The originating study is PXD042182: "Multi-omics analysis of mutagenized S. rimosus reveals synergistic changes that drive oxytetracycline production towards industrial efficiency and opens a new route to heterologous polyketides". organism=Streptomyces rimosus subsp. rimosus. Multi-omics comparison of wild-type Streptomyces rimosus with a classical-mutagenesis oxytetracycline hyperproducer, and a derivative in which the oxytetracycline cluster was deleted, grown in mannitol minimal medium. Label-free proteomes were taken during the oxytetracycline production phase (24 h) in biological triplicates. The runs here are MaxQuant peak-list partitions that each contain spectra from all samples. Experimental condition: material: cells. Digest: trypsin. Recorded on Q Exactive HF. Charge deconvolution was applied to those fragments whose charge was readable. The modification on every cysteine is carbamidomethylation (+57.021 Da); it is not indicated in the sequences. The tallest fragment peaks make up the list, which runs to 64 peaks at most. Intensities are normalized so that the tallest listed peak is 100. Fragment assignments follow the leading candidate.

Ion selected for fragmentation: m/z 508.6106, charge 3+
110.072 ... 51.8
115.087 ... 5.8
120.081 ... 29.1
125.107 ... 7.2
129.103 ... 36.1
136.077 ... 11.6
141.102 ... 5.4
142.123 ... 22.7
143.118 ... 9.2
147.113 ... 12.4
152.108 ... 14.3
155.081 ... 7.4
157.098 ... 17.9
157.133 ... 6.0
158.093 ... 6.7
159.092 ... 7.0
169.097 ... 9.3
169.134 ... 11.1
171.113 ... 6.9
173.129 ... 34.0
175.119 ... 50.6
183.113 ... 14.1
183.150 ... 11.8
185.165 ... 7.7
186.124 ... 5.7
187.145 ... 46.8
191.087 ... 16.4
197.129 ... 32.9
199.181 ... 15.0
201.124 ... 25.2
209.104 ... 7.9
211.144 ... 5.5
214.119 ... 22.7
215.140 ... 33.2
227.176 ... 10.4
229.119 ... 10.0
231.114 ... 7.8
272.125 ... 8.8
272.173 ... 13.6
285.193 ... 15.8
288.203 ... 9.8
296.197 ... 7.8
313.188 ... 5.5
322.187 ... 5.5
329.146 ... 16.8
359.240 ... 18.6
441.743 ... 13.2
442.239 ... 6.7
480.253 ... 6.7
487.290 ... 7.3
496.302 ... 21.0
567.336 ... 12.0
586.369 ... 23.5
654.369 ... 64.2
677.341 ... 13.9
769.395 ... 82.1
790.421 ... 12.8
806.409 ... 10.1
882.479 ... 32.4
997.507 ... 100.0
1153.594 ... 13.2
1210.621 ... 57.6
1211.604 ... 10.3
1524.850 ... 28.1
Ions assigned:
- 175.12: y1 +R
- 288.20: y2 +L
- 359.24: y3 +A
- 496.30: y4 +H
- 567.34: y5 +A
- 654.37: y6 +S
- 769.40: y7 +D
- 882.48: y8 +L
- 441.74: y8(2+)
- 997.51: y9 +D
- 1153.59: y11 +GV
- 1210.62: y12 +G
- 215.14: b2 +LT
- 158.09: y1-NH3
- 197.13: b2-H2O
- 296.20: b3-H2O
- 187.15: a2
- 129.10: int(VG-CO)
- 157.10: int(VG)
- 173.13: int(TV-CO)
- 183.11: int(TV-H2O)
- 201.12: int(TV)
- 209.10: int(AH)
- 214.12: int(VGG)
- 229.12: int(DL)
- 272.13: int(GVD)
- 313.19: int(VGGV)
- 322.19: int(HAL)
- 329.15: int(GGVD)
- 110.07: imm(H)
Shortlist:
1. LTVGGVDLDSAHALR, probability 0.99
Elemental formula: C65H110N20O22
Calculated mass: 1522.8104 Da
Explained intensity: 69%
Backbone bonds with an ion: 12 of 14
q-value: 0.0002
Protein: CDP-glycerol:poly(Glycerophosphate) glycerophosphotransferase (tagF1, A0ABY3Z5T2)
Residues: 486-500